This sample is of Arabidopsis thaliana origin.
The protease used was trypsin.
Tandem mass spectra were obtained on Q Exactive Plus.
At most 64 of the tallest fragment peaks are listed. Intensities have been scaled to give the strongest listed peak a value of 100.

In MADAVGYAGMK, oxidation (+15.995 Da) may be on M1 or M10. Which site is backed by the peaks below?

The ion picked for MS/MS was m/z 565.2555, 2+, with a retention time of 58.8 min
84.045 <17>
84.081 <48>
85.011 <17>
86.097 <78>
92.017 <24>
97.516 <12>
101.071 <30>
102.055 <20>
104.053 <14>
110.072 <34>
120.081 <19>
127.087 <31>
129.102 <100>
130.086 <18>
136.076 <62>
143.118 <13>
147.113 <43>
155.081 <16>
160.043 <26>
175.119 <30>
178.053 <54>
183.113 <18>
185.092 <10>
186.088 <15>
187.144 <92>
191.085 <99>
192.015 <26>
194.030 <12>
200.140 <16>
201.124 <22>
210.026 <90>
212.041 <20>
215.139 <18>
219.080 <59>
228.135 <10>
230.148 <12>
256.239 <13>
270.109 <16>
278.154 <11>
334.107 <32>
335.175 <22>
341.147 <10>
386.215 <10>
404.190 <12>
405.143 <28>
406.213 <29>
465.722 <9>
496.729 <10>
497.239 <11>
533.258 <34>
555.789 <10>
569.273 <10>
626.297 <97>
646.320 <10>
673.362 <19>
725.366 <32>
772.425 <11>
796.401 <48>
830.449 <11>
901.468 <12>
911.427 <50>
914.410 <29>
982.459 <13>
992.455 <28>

The site of modification is M1; the peptide is M[Oxidation]ADAVGYAGMK. Placement on M1 fits b2 at 219.080, y6 at 626.297 and y9 at 911.427; placement on M10 does not.

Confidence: confident, 99%
What each peak is: 147.11 (y1) | 278.15 (y2) | 335.18 (y3) | 406.21 (y4) | 569.27 (y5) | 626.30 (y6) | 725.37 (y7) | 796.40 (y8) | 911.43 (y9) | 982.46 (y10) | 219.08 (b2) | 334.11 (b3) | 405.14 (b4) | 129.10 (y1-18) | 130.09 (y1-17) | 155.08 (b2-64) | 270.11 (b3-64) | 341.15 (b4-64) | 497.24 (b6-64) | 191.09 (a2) | 533.26 (p-64^2+) | 228.14 (internal-AVG) | 84.08 (imm. K-17) | 104.05 (imm. M) | 136.08 (imm. Y)